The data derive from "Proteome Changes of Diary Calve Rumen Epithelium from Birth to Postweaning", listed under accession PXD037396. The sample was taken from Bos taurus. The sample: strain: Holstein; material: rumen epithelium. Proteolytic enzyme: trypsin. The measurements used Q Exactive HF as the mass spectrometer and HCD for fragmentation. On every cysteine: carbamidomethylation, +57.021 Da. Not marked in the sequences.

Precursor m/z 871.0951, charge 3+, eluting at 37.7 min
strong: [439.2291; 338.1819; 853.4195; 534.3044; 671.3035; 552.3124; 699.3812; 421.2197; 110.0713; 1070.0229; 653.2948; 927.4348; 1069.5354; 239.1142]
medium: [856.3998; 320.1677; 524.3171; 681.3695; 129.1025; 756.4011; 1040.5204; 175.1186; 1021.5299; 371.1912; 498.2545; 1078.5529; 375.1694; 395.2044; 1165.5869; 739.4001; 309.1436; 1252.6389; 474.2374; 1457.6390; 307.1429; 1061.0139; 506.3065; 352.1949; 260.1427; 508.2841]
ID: MKDVPGFLQQSQSSGPGQAAVWHR
Posterior probability: 0.90
Error: -4.8 ppm | Explained intensity: 16% | Bonds covered: 9 of 23 | Residues whose order the peaks leave open: M1-K2, P5-S13, P16-Q18, A19-V21, W22-H23
Annotation: 110.07: immonium H | 175.12: y1 | 260.14: b2 | 375.17: b3 | 474.24: b4 | 498.25: y3 | 739.40: y6 | 1021.53: y9 | 1061.01: y20-NH3++ | 1069.54: y20++ | 1078.55: y10 | 1165.59: y11
Apparently also in the isolation window: LLTSHTGNTSNSEDILASACYTVR/3 at m/z 870.75, with 552.31: b5 | 856.40: y7 | 927.43: y8 | 1040.52: y9